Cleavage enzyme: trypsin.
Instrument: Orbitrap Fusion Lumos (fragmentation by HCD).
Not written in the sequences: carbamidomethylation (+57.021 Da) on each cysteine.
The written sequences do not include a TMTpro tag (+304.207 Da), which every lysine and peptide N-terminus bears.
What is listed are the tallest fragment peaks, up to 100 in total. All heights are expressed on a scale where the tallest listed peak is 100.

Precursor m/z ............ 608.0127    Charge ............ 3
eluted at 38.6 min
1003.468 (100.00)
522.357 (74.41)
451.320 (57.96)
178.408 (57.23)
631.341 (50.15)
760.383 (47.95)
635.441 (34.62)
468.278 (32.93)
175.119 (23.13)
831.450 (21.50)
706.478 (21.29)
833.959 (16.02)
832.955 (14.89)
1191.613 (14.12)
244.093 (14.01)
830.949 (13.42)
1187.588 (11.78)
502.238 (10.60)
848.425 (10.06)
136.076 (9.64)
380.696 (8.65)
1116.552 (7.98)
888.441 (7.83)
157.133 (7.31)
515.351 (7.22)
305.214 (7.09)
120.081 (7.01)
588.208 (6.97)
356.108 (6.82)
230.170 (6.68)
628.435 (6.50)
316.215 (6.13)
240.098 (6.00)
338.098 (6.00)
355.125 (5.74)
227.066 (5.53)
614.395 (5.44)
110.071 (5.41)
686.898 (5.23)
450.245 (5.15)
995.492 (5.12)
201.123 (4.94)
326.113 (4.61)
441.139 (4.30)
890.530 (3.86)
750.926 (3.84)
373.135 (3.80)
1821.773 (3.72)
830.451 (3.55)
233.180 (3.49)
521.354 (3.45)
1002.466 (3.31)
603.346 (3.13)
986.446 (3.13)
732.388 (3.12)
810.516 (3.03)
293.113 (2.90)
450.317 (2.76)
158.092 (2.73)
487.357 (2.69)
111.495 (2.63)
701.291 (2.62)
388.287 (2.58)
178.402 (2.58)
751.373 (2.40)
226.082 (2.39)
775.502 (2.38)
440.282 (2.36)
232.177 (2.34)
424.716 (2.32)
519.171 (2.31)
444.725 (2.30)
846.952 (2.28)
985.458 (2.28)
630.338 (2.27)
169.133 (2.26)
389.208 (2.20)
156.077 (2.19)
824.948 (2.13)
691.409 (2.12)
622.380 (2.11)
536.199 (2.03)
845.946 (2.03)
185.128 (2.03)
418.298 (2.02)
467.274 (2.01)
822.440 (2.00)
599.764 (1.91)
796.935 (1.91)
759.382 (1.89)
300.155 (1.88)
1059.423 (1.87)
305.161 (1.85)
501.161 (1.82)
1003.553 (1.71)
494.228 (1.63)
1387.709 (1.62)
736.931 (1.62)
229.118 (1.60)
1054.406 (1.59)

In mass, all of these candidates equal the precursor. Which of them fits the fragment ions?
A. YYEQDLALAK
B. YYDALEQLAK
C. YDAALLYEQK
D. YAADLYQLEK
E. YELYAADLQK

A, YYEQDLALAK.

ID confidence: high, 99%
Fragment annotation: [(451.320, "y1"), (522.357, "y2"), (635.441, "y3"), (706.478, "y4"), (468.278, "b1"), (631.341, "b2"), (760.383, "b3"), (888.441, "b4"), (1003.468, "b5"), (1116.552, "b6"), (1187.588, "b7"), (985.458, "b5-H2O"), (986.446, "b5-NH3"), (440.282, "a1"), (603.346, "a2"), (732.388, "a3"), (157.133, "int. LA-CO"), (185.128, "int. LA"), (201.123, "int. DL-CO"), (229.118, "int. DL"), (244.093, "int. QD"), (293.113, "int. YE"), (300.155, "int. DLA"), (355.125, "int. EQD-H2O"), (373.135, "int. EQD"), (536.199, "int. YEQD"), (136.076, "imm. Y"), (305.214, "tag ion")]